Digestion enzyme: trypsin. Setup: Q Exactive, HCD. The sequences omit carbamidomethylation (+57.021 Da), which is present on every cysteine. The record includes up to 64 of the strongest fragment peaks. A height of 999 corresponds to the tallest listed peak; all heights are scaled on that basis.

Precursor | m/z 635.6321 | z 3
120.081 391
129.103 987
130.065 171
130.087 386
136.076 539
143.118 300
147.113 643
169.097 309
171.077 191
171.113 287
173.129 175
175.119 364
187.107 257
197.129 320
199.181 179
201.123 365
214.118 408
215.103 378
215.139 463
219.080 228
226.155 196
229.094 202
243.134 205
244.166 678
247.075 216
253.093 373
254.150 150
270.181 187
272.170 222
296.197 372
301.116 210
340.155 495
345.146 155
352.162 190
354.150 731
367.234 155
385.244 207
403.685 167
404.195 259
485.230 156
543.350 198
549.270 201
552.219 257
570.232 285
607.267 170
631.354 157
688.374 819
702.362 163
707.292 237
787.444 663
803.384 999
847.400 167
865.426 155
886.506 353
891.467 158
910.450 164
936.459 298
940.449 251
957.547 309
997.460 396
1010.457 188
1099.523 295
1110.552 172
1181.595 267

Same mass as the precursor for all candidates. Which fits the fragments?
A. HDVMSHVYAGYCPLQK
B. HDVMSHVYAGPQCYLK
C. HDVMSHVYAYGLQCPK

C (HDVMSHVYAYGLQCPK).

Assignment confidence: 0.99
What each peak is: 129.103 y1-H2O+, 130.087 y1-NH3+, 136.076 imm. Y, 147.113 y1+, 226.155 y2-H2O+, 244.166 y2+, 253.093 b2+, 345.146 b6-H2O++, 352.162 b3+, 354.150 b6++, 403.685 b7++, 404.195 y3+, 552.219 b5-H2O+, 570.232 b5+, 702.362 y6+, 707.292 b6+, 865.426 y7+, 936.459 y8+, 1099.523 y9+